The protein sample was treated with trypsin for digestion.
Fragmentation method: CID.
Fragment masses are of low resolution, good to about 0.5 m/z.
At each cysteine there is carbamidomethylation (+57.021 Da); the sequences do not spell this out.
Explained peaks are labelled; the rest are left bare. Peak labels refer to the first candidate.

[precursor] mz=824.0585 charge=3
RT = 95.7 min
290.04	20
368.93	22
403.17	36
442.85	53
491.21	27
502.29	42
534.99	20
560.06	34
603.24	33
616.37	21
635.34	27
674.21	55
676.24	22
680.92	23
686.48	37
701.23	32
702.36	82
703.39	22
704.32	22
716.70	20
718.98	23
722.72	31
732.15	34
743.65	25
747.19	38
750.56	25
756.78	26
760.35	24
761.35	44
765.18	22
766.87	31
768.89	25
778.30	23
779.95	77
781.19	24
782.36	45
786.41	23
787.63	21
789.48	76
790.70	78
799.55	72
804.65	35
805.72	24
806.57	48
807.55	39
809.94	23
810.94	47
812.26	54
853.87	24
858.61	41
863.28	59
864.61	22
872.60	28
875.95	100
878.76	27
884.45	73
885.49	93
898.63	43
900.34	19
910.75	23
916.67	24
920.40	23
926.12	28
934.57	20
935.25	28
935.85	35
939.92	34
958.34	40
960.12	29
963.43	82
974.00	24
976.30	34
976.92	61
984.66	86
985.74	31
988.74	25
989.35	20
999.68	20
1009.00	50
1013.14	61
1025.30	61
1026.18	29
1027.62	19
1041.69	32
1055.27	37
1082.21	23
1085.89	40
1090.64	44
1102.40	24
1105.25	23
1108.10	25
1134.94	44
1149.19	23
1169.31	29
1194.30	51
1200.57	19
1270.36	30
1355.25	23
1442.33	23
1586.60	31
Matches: no confident match